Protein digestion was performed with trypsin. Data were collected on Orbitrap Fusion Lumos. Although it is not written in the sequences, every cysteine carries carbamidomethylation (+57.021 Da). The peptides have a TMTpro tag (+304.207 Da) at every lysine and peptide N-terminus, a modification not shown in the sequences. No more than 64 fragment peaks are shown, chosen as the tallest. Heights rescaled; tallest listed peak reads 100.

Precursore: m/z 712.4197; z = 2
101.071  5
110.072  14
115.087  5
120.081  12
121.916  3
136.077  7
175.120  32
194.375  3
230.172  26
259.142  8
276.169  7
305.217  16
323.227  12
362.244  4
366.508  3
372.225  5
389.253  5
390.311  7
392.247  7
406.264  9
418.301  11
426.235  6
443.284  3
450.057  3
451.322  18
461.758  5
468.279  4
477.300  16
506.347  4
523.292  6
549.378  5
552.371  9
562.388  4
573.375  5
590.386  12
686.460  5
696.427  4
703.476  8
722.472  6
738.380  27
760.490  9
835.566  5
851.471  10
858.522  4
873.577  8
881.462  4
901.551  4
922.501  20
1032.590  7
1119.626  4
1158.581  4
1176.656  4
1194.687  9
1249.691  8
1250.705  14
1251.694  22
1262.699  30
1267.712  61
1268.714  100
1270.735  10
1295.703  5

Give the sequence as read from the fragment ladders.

Charge 2+ and m/z 712.4197 put the neutral mass of the precursor at 1422.825 Da.

y series read C-terminus first; origin at water plus a proton (19.018):
y1 175.120: +156.102 = R
y2 276.169: +101.049 = T
y3 389.253: +113.084 = L/I
y5 573.375: +184.122 = a gap (could be A + L/I, in either order)
y6 686.460: +113.085 = L/I
y8 901.551: +215.091 = a gap (could be N + T, or Q + S, in either order)
y9 1032.590: +131.039 = M
Whole peptide (MH+) minus the last y ion: 391.24 = S with the terminal +304.21

For the b series, read from the N-terminus and start from a proton (1.007):
b1 392.247: +391.240 = S with the terminal +304.21
b2 523.292: +131.045 = M
b4 738.380: +215.088 = a gap (could be N + T, or Q + S, in either order)
b5 851.471: +113.091 = L/I
b6 922.501: +71.030 = A

b 922.501 plus y 389.253 differs from the neutral mass plus two protons by 113.09 = L/I

Combined: SM[215.088 Da]LALLTR. These steps give only the mass of each gap. Mass does not tell L from I, so L stands for either.

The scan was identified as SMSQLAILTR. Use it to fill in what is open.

215.088: SQ, 215.091 by calculation
Whole peptide: calculated 1422.819 Da, measured 1422.825.

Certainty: 0.99
Ions assigned:
- immonium Q, 101.071
- y1, 175.120
- y2-NH3, 259.142
- y2, 276.169
- intact tag, 305.217
- y3-NH3, 372.225
- y3, 389.253
- b1, 392.247
- b2, 523.292
- y5, 573.375
- y6, 686.460
- b4, 738.380
- b5, 851.471
- y8, 901.551
- b6, 922.501
- y9, 1032.590